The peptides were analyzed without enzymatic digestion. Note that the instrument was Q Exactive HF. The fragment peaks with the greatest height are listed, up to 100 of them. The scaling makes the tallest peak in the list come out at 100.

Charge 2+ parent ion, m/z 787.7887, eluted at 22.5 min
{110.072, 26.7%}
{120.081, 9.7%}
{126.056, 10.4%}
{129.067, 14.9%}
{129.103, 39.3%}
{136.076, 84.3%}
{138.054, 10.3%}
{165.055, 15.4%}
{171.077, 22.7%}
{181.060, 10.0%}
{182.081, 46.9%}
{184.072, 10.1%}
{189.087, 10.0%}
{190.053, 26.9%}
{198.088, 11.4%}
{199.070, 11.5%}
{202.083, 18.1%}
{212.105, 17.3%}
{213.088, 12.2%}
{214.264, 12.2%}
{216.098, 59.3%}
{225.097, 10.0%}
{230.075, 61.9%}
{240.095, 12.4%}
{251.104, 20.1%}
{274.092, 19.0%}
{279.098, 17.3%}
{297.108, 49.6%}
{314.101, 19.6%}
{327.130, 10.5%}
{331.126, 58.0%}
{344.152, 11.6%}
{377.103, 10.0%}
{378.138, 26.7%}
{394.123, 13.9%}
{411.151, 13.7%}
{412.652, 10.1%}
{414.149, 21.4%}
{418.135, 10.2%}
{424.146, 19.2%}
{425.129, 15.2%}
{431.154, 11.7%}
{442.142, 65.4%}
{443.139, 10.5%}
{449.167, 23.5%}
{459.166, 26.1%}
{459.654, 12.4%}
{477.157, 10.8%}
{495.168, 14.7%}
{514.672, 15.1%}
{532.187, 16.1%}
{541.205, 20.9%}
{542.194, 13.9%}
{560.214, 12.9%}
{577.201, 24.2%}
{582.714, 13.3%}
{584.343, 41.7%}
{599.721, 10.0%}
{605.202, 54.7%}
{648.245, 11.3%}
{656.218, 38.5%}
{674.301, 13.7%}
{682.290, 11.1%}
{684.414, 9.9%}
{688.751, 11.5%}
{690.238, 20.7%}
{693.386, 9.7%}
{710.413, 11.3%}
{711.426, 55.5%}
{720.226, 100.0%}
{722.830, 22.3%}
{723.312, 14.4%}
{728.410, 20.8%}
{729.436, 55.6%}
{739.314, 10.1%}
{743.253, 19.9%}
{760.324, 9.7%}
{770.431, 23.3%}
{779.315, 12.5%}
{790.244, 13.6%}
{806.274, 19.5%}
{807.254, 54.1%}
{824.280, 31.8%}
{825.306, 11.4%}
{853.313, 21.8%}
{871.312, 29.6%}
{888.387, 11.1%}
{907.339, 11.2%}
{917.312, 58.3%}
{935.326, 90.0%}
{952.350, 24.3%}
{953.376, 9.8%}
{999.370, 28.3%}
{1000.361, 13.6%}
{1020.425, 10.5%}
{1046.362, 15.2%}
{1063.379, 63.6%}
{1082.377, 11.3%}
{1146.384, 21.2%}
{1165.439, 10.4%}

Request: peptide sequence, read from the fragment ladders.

Precursor m/z 787.7887, charge 2+, neutral mass 1573.563 Da.

y series, C-terminal residue first, counted from water plus a proton (19.018):
y1 182.081: +163.063 = Y
y2 297.108: +115.027 = D
y3 411.151: +114.043 = N
Subtracting the last y ion from MH+: 1163.42 = a gap of unknown composition

b series, N-terminal end first, starting from the mass of a proton (1.007):
b1 190.053: +189.046 = M(+15.99) with the terminal +42.01
b3 442.142: +252.089 = a gap that may be D + H (this step gives no order)
b4 605.202: +163.060 = Y
b5 720.226: +115.024 = D
b6 807.254: +87.028 = S
b7 935.326: +128.072 = Q
b8 1063.379: +128.053 = Q

Joining the ladders at b 1063.379 and y 411.151: 101.05 = T

The steps fix (ac)-M(ox){252.089}YDSQQTNDY, where a mass stands for residues that they leave open.

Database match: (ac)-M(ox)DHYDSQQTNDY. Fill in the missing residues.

The gap of 252.089 is DH, calculated 252.086.
The peptide's calculated mass is 1573.563 Da.

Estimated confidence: probable, 95%
Fragment ions:
  720.226 b5
  935.326 b7
  136.076 Imm-Y
  442.142 b3
  1063.379 b8
  230.075 int(ND)
  216.098 int(SQ)
  917.312 b7-H2O
  331.126 int(DSQ)
  605.202 b4
  807.254 b6
  297.108 y2
  182.081 y1
  871.312 b7-CH4SO
  999.370 b8-CH4SO
  190.053 b1
  378.138 b3-CH4SO
  110.072 Imm-H
  459.166 b7-H2O++
  952.350 y8-H2O
  577.201 a4
  414.149 a3
  541.205 b4-CH4SO
  743.253 b6-CH4SO
  202.083 int(ND-CO)
  279.098 y2-H2O
  532.187 b8++
  1046.362 b8-NH3
  495.168 y4-NH3
  394.123 y3-NH3
  411.151 y3
  1000.361 b8-CH4SO iso1
  582.714 b9++
  459.654 b7-NH3++
  344.152 int(SQQ)
  688.751 b11-NH3++
  198.088 int(SQ-H2O)
  443.139 b3 iso1